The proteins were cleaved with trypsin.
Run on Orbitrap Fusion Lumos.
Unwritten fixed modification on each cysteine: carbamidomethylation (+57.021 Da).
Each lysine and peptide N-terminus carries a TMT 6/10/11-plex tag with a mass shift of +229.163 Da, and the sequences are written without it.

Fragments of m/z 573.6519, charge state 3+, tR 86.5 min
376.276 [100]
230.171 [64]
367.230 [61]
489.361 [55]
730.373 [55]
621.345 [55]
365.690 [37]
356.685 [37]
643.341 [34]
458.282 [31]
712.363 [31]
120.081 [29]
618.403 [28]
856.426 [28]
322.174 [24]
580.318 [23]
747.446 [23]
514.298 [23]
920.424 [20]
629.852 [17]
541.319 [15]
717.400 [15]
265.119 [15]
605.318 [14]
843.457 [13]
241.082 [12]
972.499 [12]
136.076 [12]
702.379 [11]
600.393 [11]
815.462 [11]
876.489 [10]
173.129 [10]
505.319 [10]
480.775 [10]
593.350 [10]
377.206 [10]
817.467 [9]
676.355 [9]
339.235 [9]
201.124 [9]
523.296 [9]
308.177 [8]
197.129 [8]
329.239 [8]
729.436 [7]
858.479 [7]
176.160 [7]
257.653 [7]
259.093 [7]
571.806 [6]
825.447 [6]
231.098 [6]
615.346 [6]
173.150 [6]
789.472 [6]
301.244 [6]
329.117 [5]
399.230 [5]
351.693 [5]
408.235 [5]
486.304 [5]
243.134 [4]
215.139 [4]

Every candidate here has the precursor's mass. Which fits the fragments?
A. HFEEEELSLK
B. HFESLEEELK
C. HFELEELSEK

Answer: B (HFESLEEELK).

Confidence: 99%
Ion assignments:
  120.08 immonium F
  173.13 int(SL-CO)
  201.12 int(SL)
  215.14 int(LE-CO)
  230.17 cleaved tag
  231.10 int(EE-CO)
  241.08 int(EE-H2O)
  243.13 int(LE)
  257.65 b2++
  259.09 int(EE)
  322.17 b3++
  339.24 a1
  356.69 b4-H2O++
  365.69 b4++
  367.23 b1
  376.28 y1
  486.30 a2
  489.36 y2
  514.30 b2
  600.39 y3-H2O
  615.35 a3
  618.40 y3
  643.34 b3
  702.38 a4
  712.36 b4-H2O
  729.44 y4-H2O
  730.37 b4
  747.45 y4
  815.46 a5
  825.45 b5-H2O
  843.46 b5
  858.48 y5-H2O
  876.49 y5
  972.50 b6